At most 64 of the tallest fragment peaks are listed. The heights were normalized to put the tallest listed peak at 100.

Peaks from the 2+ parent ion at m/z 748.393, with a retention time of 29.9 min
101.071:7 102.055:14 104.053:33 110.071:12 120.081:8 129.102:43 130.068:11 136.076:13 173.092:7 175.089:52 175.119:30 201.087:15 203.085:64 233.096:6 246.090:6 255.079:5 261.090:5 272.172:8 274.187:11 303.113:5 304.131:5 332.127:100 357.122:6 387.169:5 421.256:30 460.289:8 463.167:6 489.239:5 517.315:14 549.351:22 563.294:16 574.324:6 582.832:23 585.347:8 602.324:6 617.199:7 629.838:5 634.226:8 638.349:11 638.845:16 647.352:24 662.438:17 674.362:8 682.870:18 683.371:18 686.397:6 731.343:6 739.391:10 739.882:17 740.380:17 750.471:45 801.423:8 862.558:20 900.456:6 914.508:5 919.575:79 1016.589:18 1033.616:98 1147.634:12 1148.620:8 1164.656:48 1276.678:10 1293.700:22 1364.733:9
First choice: MAEMNGISLKFVR - secure, 99%
Modifications: none | Elemental formula: C65H110N18O18S2 | Share of listed intensity explained: 80% | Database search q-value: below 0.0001 | Protein: Phosphate acetyltransferase (Amuc_1428, B2UKX7) | Protein positions: 65-77 | Residues the ladder does not order: I7-S8
Peak labels: {"y1": 175.119, "y2": 274.187, "y3": 421.256, "y4": 549.351, "y5": 662.438, "y7": 862.558, "y8": 919.575, "y8^2": 460.289, "y9": 1033.616, "y9^2": 517.315, "y10": 1164.656, "y10^2": 582.832, "y11": 1293.700, "y11^2": 647.352, "y12": 1364.733, "y12^2": 682.870, "b2": 203.085, "b3": 332.127, "b4": 463.167, "b6": 634.226, "y9-NH3": 1016.589, "y10-NH3": 1147.634, "y10-NH3^2": 574.324, "y11-NH3": 1276.678, "y11-H2O^2": 638.349, "y11-NH3^2": 638.845, "y12-NH3^2": 674.362, "b6-NH3": 617.199, "a2": 175.089, "a3": 304.131, "prec-H2O^2": 739.391, "prec-NH3^2": 739.882, "AE-CO internal": 173.092, "AE internal": 201.087, "EM-CO internal": 233.096, "MN internal": 246.090, "EM internal": 261.090, "MNG internal": 303.113, "immonium E": 102.055, "immonium M": 104.053, "immonium F": 120.081, "y12^2+i": 683.371, "prec-NH3^2+i": 740.380}

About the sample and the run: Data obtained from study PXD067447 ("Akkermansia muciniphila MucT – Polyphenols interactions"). Sample source (organism): Akkermansia muciniphila ATCC BAA-835. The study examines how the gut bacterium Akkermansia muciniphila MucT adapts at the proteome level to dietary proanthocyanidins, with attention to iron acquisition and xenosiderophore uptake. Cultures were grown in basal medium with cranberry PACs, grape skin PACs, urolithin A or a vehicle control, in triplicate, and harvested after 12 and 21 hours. Experimental condition: strain: MucT (ATCC BAA-835); material: cells; medium: basal medium; treatment: vehicle control; time: 21 h. Protease used: trypsin. Instrument: Orbitrap Exploris 480; fragmentation: HCD.